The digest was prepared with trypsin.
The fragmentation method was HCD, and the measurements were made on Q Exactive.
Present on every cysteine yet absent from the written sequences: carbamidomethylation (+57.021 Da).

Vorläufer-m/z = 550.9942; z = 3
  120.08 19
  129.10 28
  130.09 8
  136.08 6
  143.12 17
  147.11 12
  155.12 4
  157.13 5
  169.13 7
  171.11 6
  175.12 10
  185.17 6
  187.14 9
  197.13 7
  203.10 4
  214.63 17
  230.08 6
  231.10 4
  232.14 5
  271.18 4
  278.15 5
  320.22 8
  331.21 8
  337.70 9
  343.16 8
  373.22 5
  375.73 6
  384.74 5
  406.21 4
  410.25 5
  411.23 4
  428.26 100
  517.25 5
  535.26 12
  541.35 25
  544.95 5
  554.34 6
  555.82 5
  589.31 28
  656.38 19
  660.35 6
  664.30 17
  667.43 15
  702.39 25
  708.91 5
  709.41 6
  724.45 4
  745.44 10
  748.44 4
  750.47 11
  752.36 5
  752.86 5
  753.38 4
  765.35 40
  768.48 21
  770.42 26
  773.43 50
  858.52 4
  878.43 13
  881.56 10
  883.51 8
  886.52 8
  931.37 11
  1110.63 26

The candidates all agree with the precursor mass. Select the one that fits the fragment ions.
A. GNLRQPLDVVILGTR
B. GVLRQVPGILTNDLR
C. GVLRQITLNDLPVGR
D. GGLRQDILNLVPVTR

C, GVLRQITLNDLPVGR. Match counts for b and y ions: 1 for A, 4 for B, 17 for C and 1 for D.

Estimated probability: 99%
What each peak is: 129.10 -> a2 | 169.13 -> PV-CO internal | 175.12 -> y1 | 197.13 -> PV internal | 214.63 -> y4++ | 230.08 -> ND internal | 232.14 -> y2 | 271.18 -> y5++ | 331.21 -> y3 | 343.16 -> LND internal | 375.73 -> b7-H2O++ | 384.74 -> b7++ | 410.25 -> y4-H2O | 411.23 -> y4-NH3 | 428.26 -> y4 | 541.35 -> y5 | 554.34 -> b5 | 555.82 -> b10++ | 656.38 -> y6 | 667.43 -> b6 | 750.47 -> b7-H2O | 753.38 -> y7-NH3 | 768.48 -> b7 | 770.42 -> y7 | 881.56 -> b8 | 883.51 -> y8 | 1110.63 -> b10
Another precursor seems to contribute: GIRFDLALTEEQMK, 3+, precursor 550.96. Ions: 147.11 -> y1 | 171.11 -> b2 | 278.15 -> y2 | 406.21 -> y3 | 535.26 -> y4 | 589.31 -> b5 | 664.30 -> y5 | 702.39 -> b6 | 765.35 -> y6 | 773.43 -> b7 | 878.43 -> y7 | 886.52 -> b8